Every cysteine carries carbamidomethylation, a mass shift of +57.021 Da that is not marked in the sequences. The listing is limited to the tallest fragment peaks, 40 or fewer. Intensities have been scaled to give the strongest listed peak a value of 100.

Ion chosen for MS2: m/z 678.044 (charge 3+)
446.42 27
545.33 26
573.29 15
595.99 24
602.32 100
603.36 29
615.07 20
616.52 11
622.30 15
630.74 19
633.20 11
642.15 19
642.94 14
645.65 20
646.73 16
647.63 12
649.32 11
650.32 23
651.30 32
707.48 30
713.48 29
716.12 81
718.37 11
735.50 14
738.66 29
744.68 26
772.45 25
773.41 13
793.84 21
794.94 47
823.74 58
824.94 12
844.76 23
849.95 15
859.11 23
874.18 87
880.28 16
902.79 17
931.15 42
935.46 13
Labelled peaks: 545.33 [y5]; 602.32 [y6]; 772.45 [y8]; 935.46 [y9]; 738.66 [y14^2+]; 794.94 [y15^2+]; 823.74 [y16^2+]; 874.18 [y17^2+]; 713.48 [b7]; 630.74 [b12^2+]; 716.12 [b14^2+]; 744.68 [b15^2+]; 793.84 [b16^2+]; 735.50 [b15-H2O^2+]; 603.36 [y6 isotope]; 773.41 [y8 isotope]
Top candidate: ATLTGLRPGTEYGIGVTAVR (0.99)
Formula: C89H150N26O28 | Intensity explained: 57% | Backbone bonds with an ion: 10 of 19 | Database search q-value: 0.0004

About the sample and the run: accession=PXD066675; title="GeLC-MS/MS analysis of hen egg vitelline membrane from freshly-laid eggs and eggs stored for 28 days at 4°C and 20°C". This sample is of Gallus gallus origin. Experimental condition: strain: Lohmann Tradition laying hens; material: egg vitelline membrane; time: 0 days (freshly laid); treatment: none (freshly laid). Peptides were produced with trypsin as the protease. Measured on LTQ Orbitrap Velos. Fragments were measured at unit resolution, so match them within 0.5 m/z.